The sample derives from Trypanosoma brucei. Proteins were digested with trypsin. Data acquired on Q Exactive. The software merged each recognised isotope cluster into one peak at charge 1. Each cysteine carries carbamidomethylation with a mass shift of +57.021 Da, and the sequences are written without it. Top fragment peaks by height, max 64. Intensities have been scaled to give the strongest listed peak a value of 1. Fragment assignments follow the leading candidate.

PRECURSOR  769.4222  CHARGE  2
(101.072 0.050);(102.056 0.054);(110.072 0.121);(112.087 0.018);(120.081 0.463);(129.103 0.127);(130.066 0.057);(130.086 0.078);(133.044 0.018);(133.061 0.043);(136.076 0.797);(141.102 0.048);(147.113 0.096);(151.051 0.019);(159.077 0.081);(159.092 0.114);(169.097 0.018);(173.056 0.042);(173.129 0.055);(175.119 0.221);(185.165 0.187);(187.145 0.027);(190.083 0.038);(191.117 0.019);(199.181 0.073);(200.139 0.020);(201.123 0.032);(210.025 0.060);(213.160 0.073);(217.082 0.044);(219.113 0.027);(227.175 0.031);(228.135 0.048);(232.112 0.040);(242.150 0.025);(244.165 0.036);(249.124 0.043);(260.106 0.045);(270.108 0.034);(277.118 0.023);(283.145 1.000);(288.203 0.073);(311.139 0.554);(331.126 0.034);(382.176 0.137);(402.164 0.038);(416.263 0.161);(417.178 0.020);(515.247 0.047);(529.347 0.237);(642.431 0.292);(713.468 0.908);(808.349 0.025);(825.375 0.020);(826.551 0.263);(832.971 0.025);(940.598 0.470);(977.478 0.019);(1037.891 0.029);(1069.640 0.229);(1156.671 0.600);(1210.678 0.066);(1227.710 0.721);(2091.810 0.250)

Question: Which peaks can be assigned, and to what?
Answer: 175.119 y(1)+, 288.203 y(2)+, 416.263 y(3)+, 529.347 y(4)+, 642.431 y(5)+, 713.468 y(6)+, 826.551 y(7)+, 940.598 y(8)+, 1069.640 y(9)+, 1156.671 y(10)+, 1227.710 y(11)+, 311.139 b(2)+, 382.176 b(3)+, 825.375 b(7)+, 1210.678 y(11)-NH3+, 808.349 b(7)-NH3+, 283.145 a(2)+, 159.077 int AS, 191.117 int FA-CO, 199.181 int LL-CO, 200.139 int NI-CO, 217.082 int SE, 219.113 int FA, 227.175 int LL, 228.135 int NI, 242.150 int LQ, 331.126 int SEN, 402.164 int ASEN, 101.072 imm(Q), 102.056 imm(E), 112.087 imm(R-NH3), 120.081 imm(F), 136.076 imm(Y)

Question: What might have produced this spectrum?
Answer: YFASENIALLQIR, 0.99

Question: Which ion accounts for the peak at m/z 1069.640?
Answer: mz=1069.640; ion=y(9)+; description=the last 9 residues (ENIALLQIR), charge 1+

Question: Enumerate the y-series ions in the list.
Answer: y1, y2, y3, y4, y5, y6, y7, y8, y9, y10 and y11.

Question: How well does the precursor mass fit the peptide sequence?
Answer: -0.1 ppm, based on a calculated m/z of 769.4223.

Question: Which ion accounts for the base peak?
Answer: The signal at m/z 283.145 is annotated a(2)+: the first 2 residues (YF), charge 1+, minus CO.